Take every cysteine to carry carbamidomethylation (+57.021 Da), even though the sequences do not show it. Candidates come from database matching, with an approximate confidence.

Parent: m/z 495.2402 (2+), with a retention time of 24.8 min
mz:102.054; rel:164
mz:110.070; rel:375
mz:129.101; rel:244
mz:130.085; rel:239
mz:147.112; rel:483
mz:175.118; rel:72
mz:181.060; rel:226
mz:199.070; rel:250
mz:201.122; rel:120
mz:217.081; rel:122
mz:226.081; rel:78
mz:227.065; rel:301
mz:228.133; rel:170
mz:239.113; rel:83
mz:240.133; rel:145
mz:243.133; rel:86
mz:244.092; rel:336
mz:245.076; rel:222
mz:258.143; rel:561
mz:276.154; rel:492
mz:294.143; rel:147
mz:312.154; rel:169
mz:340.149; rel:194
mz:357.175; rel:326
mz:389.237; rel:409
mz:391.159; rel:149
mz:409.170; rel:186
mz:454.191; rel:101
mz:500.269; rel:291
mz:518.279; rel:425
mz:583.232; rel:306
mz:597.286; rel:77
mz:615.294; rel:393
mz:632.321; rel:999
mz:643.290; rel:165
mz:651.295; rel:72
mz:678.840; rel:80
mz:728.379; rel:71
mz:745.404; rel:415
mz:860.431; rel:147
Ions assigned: 102.05: a1, 129.10: y1-H2O, 130.09: y1-NH3, 147.11: y1, 217.08: a2, 226.08: internal-NE-H2O, 227.07: b2-H2O, 228.13: internal-LN, 243.13: internal-EI, 244.09: internal-NE, 245.08: b2, 258.14: y2-H2O, 276.15: y2, 340.15: b3-H2O, 357.18: internal-LNE, 389.24: y3, 454.19: b4-H2O, 500.27: y4-H2O, 518.28: y4, 583.23: b5-H2O, 615.29: y5-NH3, 632.32: y5, 728.38: y6-NH3, 745.40: y6, 860.43: y7
Candidates: {"EDLNEIEK": 0.99}
Modified residues: none
Formula: C41H68N10O18
Error: -5.5 ppm
Bonds covered: 7 of 7
Source protein: 4-hydroxyphenylpyruvate dioxygenase (Fjoh_0729, A5FM06)
Observed mass: 988.466 Da
Order not shown by the fragments: none

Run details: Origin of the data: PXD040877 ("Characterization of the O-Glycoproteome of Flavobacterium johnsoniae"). Sample source (organism): Flavobacterium johnsoniae UW101. Conditions of this sample: strain: UW101; material: soluble fraction; extract: SDS-PAGE gel bands, trypsin digest. Cleaved with trypsin. Which instrument? Orbitrap Fusion Lumos.